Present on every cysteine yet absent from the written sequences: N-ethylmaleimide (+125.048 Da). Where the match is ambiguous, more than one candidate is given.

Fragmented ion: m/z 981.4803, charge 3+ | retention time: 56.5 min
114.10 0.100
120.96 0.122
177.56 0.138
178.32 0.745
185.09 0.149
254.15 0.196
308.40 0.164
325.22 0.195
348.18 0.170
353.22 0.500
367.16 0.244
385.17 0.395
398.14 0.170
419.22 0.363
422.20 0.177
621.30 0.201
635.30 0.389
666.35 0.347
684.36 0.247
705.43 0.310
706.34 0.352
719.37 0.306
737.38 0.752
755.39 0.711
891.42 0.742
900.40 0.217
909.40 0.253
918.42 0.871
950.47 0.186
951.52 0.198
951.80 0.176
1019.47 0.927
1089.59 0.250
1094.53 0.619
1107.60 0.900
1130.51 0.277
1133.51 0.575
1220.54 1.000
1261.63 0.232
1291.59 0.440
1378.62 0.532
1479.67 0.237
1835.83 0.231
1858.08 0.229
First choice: EATTPLAAPVGVPASTTSASNGANAATDANSK
Est. probability: 0.90
Could also be: none
Mods: none; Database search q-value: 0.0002; Protein: Putative phospholipid binding protein (FGENESH: predicted gene_8.412, A0A0K3CNE2); Position in protein: 1191-1222; Taxon: Rhodotorula toruloides; Measured neutral mass: 2941.419 Da
Labelled peaks:
1220.54 → y13
1019.47 → y11
1107.60 → b12
918.42 → y20++
737.38 → b8-H2O
891.42 → y9
755.39 → b8
1094.53 → y24++
1133.51 → y12
1378.62 → y15
353.22 → internal-PLAA
1291.59 → y14
385.17 → b4-H2O
635.30 → y6
419.22 → y4
706.34 → y7
666.35 → b7-H2O
1089.59 → b12-H2O
684.36 → b7
1479.67 → y16
1261.63 → y28-H2O++
1835.83 → y20
951.52 → b10
348.18 → y3

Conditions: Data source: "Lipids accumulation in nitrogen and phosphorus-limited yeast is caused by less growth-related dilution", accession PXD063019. Species in the dataset: Yarrowia lipolytica and Rhodotorula toruloides. Sample conditions: strain: IFO0880; material: cells; method: label-free data-dependent acquisition, Orbitrap Fusion Lumos. Digest: trypsin. MS2 fragmentation method: HCD.